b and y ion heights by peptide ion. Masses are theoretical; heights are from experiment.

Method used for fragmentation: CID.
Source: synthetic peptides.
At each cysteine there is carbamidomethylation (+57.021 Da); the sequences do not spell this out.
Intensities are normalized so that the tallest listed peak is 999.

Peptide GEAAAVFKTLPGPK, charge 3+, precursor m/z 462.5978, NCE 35
187.071 70 b2
258.108 10 b3
398.240 10 y4
444.271 10 y8(2+)
493.805 10 y9(2+)
529.324 30 y10(2+)
564.842 70 y11(2+)
600.361 999 y12(2+)
612.372 10 y6

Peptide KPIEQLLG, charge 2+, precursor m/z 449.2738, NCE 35
189.123 90 y2
226.155 20 b2
302.207 30 y3
339.239 40 b3
355.216 120 b6(2+)
411.758 999 b7(2+)
430.266 30 y4
468.282 40 b4
559.309 20 y5
596.340 40 b5
672.393 10 y6
709.424 460 b6
822.508 10 b7

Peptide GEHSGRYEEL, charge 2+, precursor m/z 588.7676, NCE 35
261.145 20 y2
324.130 90 b3
394.178 20 b7(2+)
411.162 80 b4
458.699 160 b8(2+)
495.736 999 y8(2+)
523.220 829 b9(2+)
553.250 30 y4
560.257 30 y9(2+)
624.285 40 b6
709.352 10 y5
766.373 200 y6
787.348 20 b7
853.405 450 y7
916.391 90 b8
990.464 30 y8
1045.433 30 b9

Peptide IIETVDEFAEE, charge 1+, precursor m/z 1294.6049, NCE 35
457.266 23 b4
495.209 23 y4
556.334 128 b5
624.251 35 y5
671.361 116 b6
739.278 81 y6
800.404 349 b7
838.346 46 y7
939.394 93 y8
947.472 418 b8
1018.509 604 b9
1068.437 174 y9
1147.552 999 b10

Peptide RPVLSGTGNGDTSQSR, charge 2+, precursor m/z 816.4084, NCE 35
466.314 28 b4
477.242 14 y4
553.346 28 b5
578.289 999 y5
610.367 14 b6
693.316 28 y6
711.415 28 b7
738.358 14 y15(2+)
750.338 28 y7
768.436 28 b8
864.381 14 y8
882.479 42 b9
921.402 42 y9
939.501 28 b10
1054.528 886 b11
1079.471 42 y11
1155.575 42 b12
1166.503 42 y12
1242.607 28 b13
1279.587 28 y13
1370.666 42 b14
1378.656 42 y14
1457.698 42 b15
1475.708 127 y15

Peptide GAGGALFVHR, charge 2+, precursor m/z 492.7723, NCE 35
175.119 140 y1
186.087 30 b3
243.109 70 b4
312.178 310 y2
314.146 230 b5
336.203 50 y5(2+)
371.722 90 y6(2+)
400.232 240 y7(2+)
411.246 490 y3
427.230 330 b6
428.743 999 y8(2+)
464.262 170 y9(2+)
558.315 799 y4
574.298 110 b7
671.399 549 y5
673.367 90 b8
742.436 120 y6
799.457 30 y7
810.426 200 b9
856.479 120 y8

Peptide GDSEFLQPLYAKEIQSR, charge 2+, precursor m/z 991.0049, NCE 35
389.130 10 b4
390.210 30 y3
503.294 60 y4
536.199 20 b5
602.838 70 y10(2+)
632.336 90 y5
649.283 80 b6
675.340 20 b12(2+)
723.409 40 y12(2+)
760.431 100 y6
777.341 60 b7
796.404 70 b14(2+)
796.943 90 y13(2+)
831.468 220 y7
860.433 20 b15(2+)
861.465 60 y14(2+)
874.394 40 b8
903.949 60 b16(2+)
904.981 519 y15(2+)
962.494 70 y16(2+)
994.532 40 y8
1107.616 40 y9
1150.542 60 b10
1204.668 999 y10
1221.579 30 b11
1332.727 180 y11
1349.674 20 b12
1445.811 70 y12
1478.716 40 b13
1591.800 50 b14

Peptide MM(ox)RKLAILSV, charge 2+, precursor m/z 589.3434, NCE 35
205.118 85 y2
318.202 68 y3
372.255 17 y7(2+)
374.204 17 b6(2+)
431.286 406 y4
435.184 34 b3
450.305 17 y8(2+)
487.288 999 b8(2+)
502.324 34 y5
523.823 51 y9(2+)
530.804 711 b9(2+)
563.279 51 b4
676.363 135 b5
747.400 152 b6
860.484 457 b7
973.569 119 b8

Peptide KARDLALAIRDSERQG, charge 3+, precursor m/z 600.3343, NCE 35
204.098 30 y2
288.640 30 y5(2+)
292.679 20 b5(2+)
328.198 60 b6(2+)
356.240 110 b3
360.199 340 y3
384.740 100 b7(2+)
420.259 220 b8(2+)
424.204 40 y7(2+)
471.267 270 b4
476.801 50 b9(2+)
480.746 90 y8(2+)
489.242 90 y4
516.265 80 y9(2+)
554.851 280 b10(2+)
572.807 90 y10(2+)
576.274 859 y5
584.352 90 b5
608.326 90 y11(2+)
612.365 699 b11(2+)
655.389 210 b6
664.868 519 y12(2+)
691.301 500 y6
720.402 999 b13(2+)
722.381 739 y13(2+)
768.473 290 b7
798.452 220 b14(2+)
800.432 50 y14(2+)
835.950 70 y15(2+)
839.510 270 b8
847.402 20 y7
952.594 60 b9

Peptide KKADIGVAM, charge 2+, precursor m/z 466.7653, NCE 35
150.058 290 y1
221.095 599 y2
222.134 50 b4(2+)
257.197 30 b2
320.164 20 y3
328.234 40 b3
356.721 110 b7(2+)
377.185 60 y4
392.240 599 b8(2+)
402.718 10 y8(2+)
443.261 200 b4
490.269 110 y5
556.345 190 b5
605.296 10 y6
613.367 60 b6
676.333 20 y7
712.435 999 b7
783.472 470 b8
804.428 70 y8

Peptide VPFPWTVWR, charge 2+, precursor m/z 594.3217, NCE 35
197.128 70 b2
344.197 150 b3
361.198 30 y2
374.200 20 y5(2+)
422.727 300 y6(2+)
460.267 30 y3
496.261 629 y7(2+)
544.787 559 y8(2+)
561.314 70 y4
627.329 10 b5
747.394 110 y5
827.445 20 b7
844.446 999 y6
991.515 280 y7
1088.568 30 y8

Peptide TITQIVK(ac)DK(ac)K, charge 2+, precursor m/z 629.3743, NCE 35
215.139 90 b2
316.187 40 b3
317.218 140 y2
413.755 30 b7(2+)
432.245 380 y3
444.245 60 b4
471.269 20 b8(2+)
522.308 999 y8(2+)
557.329 220 b5
578.850 10 y9(2+)
602.351 400 y4
656.398 130 b6
701.419 549 y5
814.503 260 y6
826.503 230 b7
941.530 70 b8
942.562 170 y7
1043.609 420 y8
1111.636 280 b9

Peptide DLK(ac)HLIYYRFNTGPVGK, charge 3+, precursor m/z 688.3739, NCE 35
204.134 10 y2
229.118 10 b2
381.729 10 b6(2+)
399.224 140 b3
400.255 50 y4
457.277 30 y5
488.272 30 y9(2+)
536.283 70 b4
558.325 40 y6
569.804 40 y10(2+)
622.843 30 b9(2+)
649.367 100 b5
651.336 240 y11(2+)
672.367 30 y7
707.878 140 y12(2+)
753.399 30 b11(2+)
762.451 70 b6
764.420 180 y13(2+)
803.922 30 b12(2+)
819.436 30 y8
832.949 999 y14(2+)
880.960 40 b14(2+)
918.002 320 y15(2+)
925.514 40 b7
930.494 150 b15(2+)
959.005 40 b16(2+)
975.537 20 y9
1088.578 10 b8
1301.664 10 y11
1414.748 10 y12

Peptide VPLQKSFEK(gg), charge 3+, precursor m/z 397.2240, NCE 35
197.128 109 b2
261.156 91 y1
310.213 18 b3
327.203 127 b6(2+)
376.701 36 y5(2+)
438.271 18 b4
440.730 109 y6(2+)
465.258 36 b8(2+)
497.272 654 y7(2+)
545.798 999 y8(2+)
624.299 18 y4
752.394 55 y5
880.452 18 y6